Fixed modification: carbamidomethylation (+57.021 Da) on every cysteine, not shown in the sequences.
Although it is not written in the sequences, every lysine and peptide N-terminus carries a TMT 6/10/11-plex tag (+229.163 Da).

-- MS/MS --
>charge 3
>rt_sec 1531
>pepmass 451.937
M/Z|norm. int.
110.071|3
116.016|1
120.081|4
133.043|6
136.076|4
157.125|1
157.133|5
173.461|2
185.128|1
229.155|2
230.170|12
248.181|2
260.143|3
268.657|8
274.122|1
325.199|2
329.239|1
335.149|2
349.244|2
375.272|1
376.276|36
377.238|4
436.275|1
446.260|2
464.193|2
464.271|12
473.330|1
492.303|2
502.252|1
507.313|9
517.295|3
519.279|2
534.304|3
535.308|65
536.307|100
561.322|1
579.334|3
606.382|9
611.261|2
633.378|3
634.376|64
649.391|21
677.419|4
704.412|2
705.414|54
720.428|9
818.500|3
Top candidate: FSAVALCK
Match confidence: very strong, 99%
PTMs: only the fixed ones
Elemental formula: C56[13C]8H106N12[15N]2O15S
Monoisotopic mass: 1352.7892 Da
Cleavages seen: 7 of 7
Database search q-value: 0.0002
Observed mass: 1352.789 Da
Order taken from the database: none
Assignments: immonium F at 120.081, immonium C(cam) at 133.043, AL-CO internal at 157.133, AL internal at 185.128, tag ion at 230.170, y2-NH3^2+ at 260.143, y2^2+ at 268.657, LC internal at 274.122, y3^2+ at 325.199, a1 at 349.244, y1 at 376.276, b1 at 377.238, a2 at 436.275, parent-NH3^3+ at 446.260, b2 at 464.271, a3 at 507.313, b3-H2O at 517.295, y2-NH3 at 519.279, b3 at 535.308, y2 at 536.307, a4 at 606.382, b4 at 634.376, y3 at 649.391, a5 at 677.419, b5 at 705.414, y4 at 720.428, b6 at 818.500

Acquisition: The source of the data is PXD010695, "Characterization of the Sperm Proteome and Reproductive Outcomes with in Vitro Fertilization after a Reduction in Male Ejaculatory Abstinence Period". The sample material stems from Homo sapiens. Sample details: material: sperm from semen; clinical group: normal. Protein digestion was performed with trypsin. The instrument was Orbitrap Fusion, and the fragmentation method was HCD.